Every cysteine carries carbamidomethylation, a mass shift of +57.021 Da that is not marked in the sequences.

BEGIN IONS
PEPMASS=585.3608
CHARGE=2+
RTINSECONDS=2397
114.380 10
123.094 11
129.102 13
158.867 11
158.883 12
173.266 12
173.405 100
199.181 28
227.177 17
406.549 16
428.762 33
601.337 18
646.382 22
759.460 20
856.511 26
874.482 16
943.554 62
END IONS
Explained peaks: {"646.382": "y6", "759.460": "y7 +L", "856.511": "y8 +P", "428.762": "y8²⁺", "943.554": "y9 +S", "227.177": "b2 +LL", "129.102": "y1-H2O", "199.181": "a2"}
Peptide: LLSPLTN(deam)VALK
Confidence in the match: 0.80
Other candidates: n/a

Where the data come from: The sample derives from Ferrimicrobium acidiphilum DSM 19497. The study asks which respiratory proteins let the acidophilic actinobacterium Ferrimicrobium acidiphilum oxidise extracellular ferrous iron, combining in situ absorbance kinetics on intact cells with genomic and proteomic analysis. For the proteome, a single cell pellet was digested and fractionated offline into 12 fractions, each analysed by LC-MS/MS. Experimental condition: strain: DSM 19497; material: cells. Cleaved with trypsin. Tandem mass spectra were obtained on Orbitrap Fusion by means of HCD fragmentation.